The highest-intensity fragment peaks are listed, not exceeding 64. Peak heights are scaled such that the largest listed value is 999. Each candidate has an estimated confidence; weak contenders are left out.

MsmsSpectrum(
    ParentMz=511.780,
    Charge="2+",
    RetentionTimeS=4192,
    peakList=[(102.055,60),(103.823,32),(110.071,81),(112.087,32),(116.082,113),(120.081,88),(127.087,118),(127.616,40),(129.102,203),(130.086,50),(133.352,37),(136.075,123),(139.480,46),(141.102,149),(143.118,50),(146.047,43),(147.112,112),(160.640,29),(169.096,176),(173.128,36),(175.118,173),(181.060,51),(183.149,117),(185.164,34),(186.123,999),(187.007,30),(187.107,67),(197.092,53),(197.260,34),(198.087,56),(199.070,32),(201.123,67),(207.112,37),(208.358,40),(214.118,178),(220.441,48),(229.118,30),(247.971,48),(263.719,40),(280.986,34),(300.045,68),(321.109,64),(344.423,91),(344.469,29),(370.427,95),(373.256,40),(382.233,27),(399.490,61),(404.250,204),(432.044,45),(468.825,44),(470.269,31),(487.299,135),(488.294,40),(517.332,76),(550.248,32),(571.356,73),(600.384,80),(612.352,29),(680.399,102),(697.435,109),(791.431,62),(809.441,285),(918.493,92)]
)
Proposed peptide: NVEYISGLK
Reliability: secure, 99%
Formula: C46H75N11O15 | Explained intensity: 44% | Backbone bonds with an ion: 5 of 8 | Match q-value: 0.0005 | Protein: DNA polymerase (2, P03680) | Observed mass: 1021.545 Da | Specificity: one end was not made by the enzyme | Order not fixed by the main ion series: N1-V2, S6-L8
Peak labels: 147.112 -> y1, 404.250 -> y4, 517.332 -> y5, 680.399 -> y6, 809.441 -> y7, 214.118 -> b2, 129.102 -> y1-H2O, 130.086 -> y1-NH3, 791.431 -> y7-H2O, 197.092 -> b2-NH3, 186.123 -> a2, 102.055 -> immonium E, 136.075 -> immonium Y

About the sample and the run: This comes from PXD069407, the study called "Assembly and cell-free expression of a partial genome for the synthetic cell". Experimental condition: material: cell-free expression reaction (PURE system); time: 16 h at 37 °C; extract: tryptic digest. Digestion protease: trypsin. Acquisition instrument: Q Exactive.